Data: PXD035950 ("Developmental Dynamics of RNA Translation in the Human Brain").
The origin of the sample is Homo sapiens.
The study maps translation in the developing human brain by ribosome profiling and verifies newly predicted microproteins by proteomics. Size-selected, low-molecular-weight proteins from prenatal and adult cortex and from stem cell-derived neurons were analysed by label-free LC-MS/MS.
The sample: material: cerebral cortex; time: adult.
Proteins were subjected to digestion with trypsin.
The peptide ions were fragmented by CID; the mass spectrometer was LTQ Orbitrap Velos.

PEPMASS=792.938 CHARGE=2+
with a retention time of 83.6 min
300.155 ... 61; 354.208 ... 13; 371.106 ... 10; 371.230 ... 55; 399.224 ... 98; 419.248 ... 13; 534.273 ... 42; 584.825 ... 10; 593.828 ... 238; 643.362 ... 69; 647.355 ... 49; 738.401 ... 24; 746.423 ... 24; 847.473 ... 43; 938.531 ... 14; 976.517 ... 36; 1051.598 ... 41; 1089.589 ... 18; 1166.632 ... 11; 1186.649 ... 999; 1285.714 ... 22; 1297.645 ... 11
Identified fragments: y3 419.248, y4 534.273, y5 647.355, y6 746.423, y7 847.473, y8 976.517, y9 1089.589, y10 1186.649, y10^2+ 593.828, y11 1285.714, y11^2+ 643.362, b3 300.155, b4 399.224, b7 738.401, b9 938.531, b10 1051.598, b11 1166.632, y10-18^2+ 584.825, a4 371.230
Proposed sequence: GQ(deam)LVPLETVLDMLR 95%
Modified residues: deamidation on Q2 | Calculated mass: 1583.8593 Da | Explained intensity: 98% | Taxon: Homo sapiens | Observed mass: 1583.861 Da